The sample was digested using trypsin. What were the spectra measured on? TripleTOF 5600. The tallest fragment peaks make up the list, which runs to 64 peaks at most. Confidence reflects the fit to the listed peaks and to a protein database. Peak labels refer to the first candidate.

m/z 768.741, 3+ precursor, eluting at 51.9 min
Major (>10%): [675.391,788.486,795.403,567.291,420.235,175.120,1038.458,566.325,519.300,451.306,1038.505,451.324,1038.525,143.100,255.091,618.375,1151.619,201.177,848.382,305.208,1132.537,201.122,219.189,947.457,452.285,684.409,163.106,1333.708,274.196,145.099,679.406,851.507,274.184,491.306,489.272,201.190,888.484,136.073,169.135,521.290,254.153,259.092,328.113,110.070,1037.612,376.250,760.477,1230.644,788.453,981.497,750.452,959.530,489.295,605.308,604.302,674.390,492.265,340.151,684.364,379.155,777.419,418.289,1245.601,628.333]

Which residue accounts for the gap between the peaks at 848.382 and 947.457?
A gap of 99.075 fits valine (V), residue mass 99.068.

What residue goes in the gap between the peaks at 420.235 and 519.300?
Observed 99.065, residue mass 99.068, matched to valine (V).

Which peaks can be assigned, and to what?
{"y1 +R": 175.120, "y4 +NLS": 489.272, "y5 +D": 604.302, "y7 +ED": 848.382, "y8 +V": 947.457, "y10 +GQ": 1132.537, "y11 +L": 1245.601, "b1 +(itraq8)-D": 420.235, "b2 +V": 519.300, "b3 +V": 618.375, "b4 +G": 675.391, "b5 +I": 788.486, "a2": 491.306}

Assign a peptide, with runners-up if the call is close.
(itraq8)-DVVGIVATLGQVEDDNLSR (0.99)

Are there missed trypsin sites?
Zero missed sites.

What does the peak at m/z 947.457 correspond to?
The identity of the m/z 947.457 peak is y8: the last 8 residues (VEDDNLSR), charge 1+.